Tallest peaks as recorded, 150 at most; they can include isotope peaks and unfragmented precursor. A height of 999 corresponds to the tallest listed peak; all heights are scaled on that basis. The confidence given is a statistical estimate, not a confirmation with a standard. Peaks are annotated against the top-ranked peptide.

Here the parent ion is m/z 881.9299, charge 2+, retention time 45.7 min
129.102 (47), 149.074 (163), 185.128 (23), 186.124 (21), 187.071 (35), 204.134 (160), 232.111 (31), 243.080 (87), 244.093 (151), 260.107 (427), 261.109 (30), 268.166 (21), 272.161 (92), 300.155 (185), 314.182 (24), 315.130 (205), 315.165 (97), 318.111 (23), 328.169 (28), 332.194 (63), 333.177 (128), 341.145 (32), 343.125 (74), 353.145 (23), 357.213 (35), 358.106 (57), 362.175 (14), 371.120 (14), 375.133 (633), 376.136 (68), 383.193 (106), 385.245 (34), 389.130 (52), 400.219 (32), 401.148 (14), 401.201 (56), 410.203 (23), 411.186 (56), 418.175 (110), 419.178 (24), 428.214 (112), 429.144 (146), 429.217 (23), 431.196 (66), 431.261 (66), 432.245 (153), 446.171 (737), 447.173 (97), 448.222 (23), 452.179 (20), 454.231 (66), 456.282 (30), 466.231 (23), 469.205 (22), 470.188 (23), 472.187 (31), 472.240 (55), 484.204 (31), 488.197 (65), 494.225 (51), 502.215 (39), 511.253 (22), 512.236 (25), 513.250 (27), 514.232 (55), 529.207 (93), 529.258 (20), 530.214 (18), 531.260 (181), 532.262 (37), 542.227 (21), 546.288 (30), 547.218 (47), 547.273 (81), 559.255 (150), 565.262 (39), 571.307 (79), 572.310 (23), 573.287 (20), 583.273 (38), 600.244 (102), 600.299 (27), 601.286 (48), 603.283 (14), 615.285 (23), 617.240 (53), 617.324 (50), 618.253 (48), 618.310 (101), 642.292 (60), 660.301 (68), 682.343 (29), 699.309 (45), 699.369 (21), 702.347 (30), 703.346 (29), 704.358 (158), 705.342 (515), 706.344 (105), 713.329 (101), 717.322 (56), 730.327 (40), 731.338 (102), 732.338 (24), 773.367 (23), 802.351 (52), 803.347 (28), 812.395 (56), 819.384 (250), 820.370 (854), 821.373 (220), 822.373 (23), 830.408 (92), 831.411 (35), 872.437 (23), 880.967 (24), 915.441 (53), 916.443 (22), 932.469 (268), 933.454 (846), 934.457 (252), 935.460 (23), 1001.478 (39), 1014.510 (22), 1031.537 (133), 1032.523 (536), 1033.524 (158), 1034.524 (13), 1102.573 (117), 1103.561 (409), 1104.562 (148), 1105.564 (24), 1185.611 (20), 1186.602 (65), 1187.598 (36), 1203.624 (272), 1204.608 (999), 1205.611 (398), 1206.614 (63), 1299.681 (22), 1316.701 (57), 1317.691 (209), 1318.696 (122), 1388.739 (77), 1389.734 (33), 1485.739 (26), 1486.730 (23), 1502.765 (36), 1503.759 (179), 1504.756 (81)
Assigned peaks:
204.134  y2 +GK
333.177  y3 +Q(+0.98)
432.245  y4 +V
547.273  y5 +D
618.310  y6 +A
705.342  y7 +S
820.370  y8 +N(+0.98)
933.454  y9 +I
1032.523  y10 +V
1103.561  y11 +A
1204.608  y12 +T
1317.691  y13 +I
1388.739  y14 +A
1503.759  y15 +D
260.107  b2 +MQ
375.133  b3 +D
446.171  b4 +A
559.255  b5 +I
660.301  b6 +T
731.338  b7 +A
830.408  b8 +V
129.102  y1-18
186.124  y2-18
315.165  y3-18
529.258  y5-18
600.299  y6-18
601.286  y6-17
802.351  y8-18
915.441  y9-18
1014.510  y10-18
1186.602  y12-18
1299.681  y13-18
1485.739  y15-18
243.080  b2-17
358.106  b3-17
429.144  b4-17
542.227  b5-17
642.292  b6-18
713.329  b7-18
812.395  b8-18
232.111  a2
418.175  a4
531.260  a5
703.346  a7
185.128  internal AI
187.071  internal DA
244.093  internal QD
272.161  internal TAV
300.155  internal DAI
315.130  internal QDA
357.213  internal AITA
385.245  internal ITAV
389.130  internal N(+0.98)SAD
401.201  internal DAIT
428.214  internal QDAI
261.109  b2 iso1
376.136  b3 iso1
419.178  a4 iso1
429.217  internal QDAI iso1
447.173  b4 iso1
532.262  a5 iso1
706.344  y7 iso1
732.338  b7 iso1
803.347  y8-18 iso1
821.373  y8 iso1
822.373  y8 iso2
831.411  b8 iso1
916.443  y9-18 iso1
934.457  y9 iso1
935.460  y9 iso2
1033.524  y10 iso1
1034.524  y10 iso2
1104.562  y11 iso1
1105.564  y11 iso2
1187.598  y12-18 iso1
1205.611  y12 iso1
1206.614  y12 iso2
1318.696  y13 iso1
1389.734  y14 iso1
1486.730  y15-18 iso1
1504.756  y15 iso1
Possible peptides: {"MQDAITAVIN(+0.98)SADVQ(+0.98)GK": 0.99}
Modified residues: deamidation on N10 and deamidation on Q15
Molecular formula: C73H123N19O29S
Error: -0.1 ppm
Backbone bonds with an ion: 14 of 16
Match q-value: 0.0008
Source protein: Allophycocyanin beta chain (apcB, Q01952)
Position in protein: 1-17
Protein's organism: Synechocystis sp.
Measured neutral mass: 1761.845 Da
Order not fixed by the main ion series: M1-Q2, G16-K17

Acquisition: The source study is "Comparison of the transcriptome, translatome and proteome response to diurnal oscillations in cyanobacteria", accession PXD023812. Sample origin: Synechocystis sp. PCC 6803 substr. GT-I. The sample: strain: PCC 6803 substrain GT-I; material: cells; medium: BG-11; setting: turbidostat photobioreactor, artificial day-night light regime, 7% CO2. Enzyme: trypsin. These are HCD spectra acquired on Q Exactive HF.